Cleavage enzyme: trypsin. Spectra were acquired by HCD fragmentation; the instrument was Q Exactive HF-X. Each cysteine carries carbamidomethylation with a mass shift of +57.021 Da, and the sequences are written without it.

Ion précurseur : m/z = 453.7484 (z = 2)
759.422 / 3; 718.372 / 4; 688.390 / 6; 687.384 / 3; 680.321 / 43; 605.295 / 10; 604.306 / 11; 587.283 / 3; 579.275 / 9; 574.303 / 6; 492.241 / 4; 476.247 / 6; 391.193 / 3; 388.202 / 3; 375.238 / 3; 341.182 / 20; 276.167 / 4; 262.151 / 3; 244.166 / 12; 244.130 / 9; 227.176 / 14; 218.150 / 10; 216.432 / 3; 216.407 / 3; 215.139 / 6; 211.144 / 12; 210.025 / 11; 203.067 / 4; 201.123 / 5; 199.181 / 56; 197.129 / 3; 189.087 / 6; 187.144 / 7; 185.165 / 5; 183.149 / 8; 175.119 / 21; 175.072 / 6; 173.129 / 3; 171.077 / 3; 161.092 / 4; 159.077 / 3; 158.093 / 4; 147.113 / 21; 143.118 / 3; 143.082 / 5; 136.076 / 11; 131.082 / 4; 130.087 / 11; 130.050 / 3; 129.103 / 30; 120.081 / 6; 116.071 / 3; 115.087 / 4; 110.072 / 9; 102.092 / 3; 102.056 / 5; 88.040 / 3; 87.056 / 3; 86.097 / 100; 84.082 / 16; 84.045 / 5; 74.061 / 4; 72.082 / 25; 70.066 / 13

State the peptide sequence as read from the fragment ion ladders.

Charge 2+ and m/z 453.7484 put the neutral mass of the precursor at 905.482 Da.

y ladder from the C-terminus, baseline water + proton = 19.018:
y1 175.119: +156.101 = R
y3 391.193: +216.074 = perhaps D + T, or E + S (order unknown)
y4 492.241: +101.048 = T
y5 579.275: +87.034 = S
y6 680.321: +101.046 = T
From the final y ion to the full peptide (MH+): 226.17 = a mass that would fit L/I + L/I

From these steps alone: [226.17]TST[216.074]R.

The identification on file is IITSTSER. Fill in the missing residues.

226.17 = II (calculated 226.168)
216.074 = SE (calculated 216.075)
The whole peptide comes to 905.482 Da, against 905.482 measured.

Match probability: 0.99
Assignments: 175.119 is y1; 391.193 is y3; 492.241 is y4; 579.275 is y5; 680.321 is y6; 227.176 is b2; 158.093 is y1-NH3; 388.202 is y7-H2O++; 199.181 is a2; 74.061 is imm. T; 84.045 is imm. E-H2O; 86.097 is imm. L/I; 102.056 is imm. E